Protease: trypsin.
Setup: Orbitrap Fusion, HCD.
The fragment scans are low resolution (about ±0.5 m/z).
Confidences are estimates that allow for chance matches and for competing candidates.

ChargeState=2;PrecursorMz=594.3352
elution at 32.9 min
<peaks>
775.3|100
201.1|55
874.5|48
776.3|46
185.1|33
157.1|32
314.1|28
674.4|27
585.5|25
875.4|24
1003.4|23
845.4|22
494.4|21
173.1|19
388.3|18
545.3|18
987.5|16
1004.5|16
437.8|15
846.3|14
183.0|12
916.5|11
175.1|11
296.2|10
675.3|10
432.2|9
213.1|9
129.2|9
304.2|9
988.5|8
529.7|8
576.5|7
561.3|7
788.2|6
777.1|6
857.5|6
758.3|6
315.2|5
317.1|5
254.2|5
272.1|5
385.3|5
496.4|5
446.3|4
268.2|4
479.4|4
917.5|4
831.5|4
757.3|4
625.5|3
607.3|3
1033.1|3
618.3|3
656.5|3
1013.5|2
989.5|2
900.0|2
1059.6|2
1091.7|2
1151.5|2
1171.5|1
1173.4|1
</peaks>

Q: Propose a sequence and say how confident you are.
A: EALVTELKER [99%]

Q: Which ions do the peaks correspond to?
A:
157.1,y1-H2O
173.1,a2
175.1,y1
183.0,b2-H2O
201.1,b2
296.2,b3-H2O
304.2,y2
314.1,b3
385.3,a4
388.3,y6 2+
432.2,y3
437.8,y7 2+
494.4,y8 2+
496.4,b5-H2O
545.3,y4
585.5,p-H2O 2+
674.4,y5
675.3,y5 isotope
757.3,y6-H2O
758.3,y6-NH3
775.3,y6
776.3,y6 isotope
857.5,y7-NH3
874.5,y7
875.4,y7 isotope
987.5,y8
988.5,y8 isotope
1013.5,b9

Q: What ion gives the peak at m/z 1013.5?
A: Ion: b9. m/z: 1013.5. Corresponds to the first 9 residues (EALVTELKE), charge 1+.

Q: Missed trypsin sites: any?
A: The count is 1, after K8.

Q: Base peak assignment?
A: Peak at m/z 775.3, assigned y6: the last 6 residues (TELKER), charge 1+.

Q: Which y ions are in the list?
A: y1, y2, y3, y4, y5, y6, y7 and y8.